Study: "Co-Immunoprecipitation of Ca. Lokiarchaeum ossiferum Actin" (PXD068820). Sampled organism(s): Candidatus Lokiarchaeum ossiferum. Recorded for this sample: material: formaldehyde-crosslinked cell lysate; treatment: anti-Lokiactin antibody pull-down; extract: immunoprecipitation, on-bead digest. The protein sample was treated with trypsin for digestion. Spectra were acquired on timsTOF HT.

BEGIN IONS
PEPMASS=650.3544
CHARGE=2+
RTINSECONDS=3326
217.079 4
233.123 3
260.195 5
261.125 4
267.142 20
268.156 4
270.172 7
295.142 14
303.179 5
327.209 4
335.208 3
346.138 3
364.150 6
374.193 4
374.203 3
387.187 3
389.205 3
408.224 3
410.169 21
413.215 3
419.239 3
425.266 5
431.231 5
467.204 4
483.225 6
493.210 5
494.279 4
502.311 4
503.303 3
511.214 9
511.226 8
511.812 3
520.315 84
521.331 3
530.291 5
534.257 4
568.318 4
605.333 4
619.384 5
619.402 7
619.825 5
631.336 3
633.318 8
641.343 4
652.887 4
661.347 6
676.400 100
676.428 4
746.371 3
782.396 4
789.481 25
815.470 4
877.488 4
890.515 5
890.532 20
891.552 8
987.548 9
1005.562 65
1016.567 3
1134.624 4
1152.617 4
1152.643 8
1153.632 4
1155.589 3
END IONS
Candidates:
  FFDTLGVPYIK - 99%
Elemental formula: C65H94N12O16
Calculated monoisotopic mass: 1298.6911 Da
Intensity explained: 67%
Backbone bonds with an ion: 8 of 10
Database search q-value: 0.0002
Observed mass: 1298.694 Da
Residues the ladder does not order: P8-Y9, I10-K11
Annotation:
y2: 260.195
b2: 295.142
internal-FDT-H2O: 346.138
internal-FDT: 364.150
internal-PYI: 374.203
internal-DTLG: 387.187
b3: 410.169
a4: 483.225
b4-H2O: 493.210
y9-H2O++: 494.279
b4: 511.214
y4: 520.315
y5: 619.384
prec-H2O++: 641.343
y6: 676.400
y7: 789.481
y8: 890.532
y9-H2O: 987.548
y9: 1005.562
y10-H2O: 1134.624
y10: 1152.643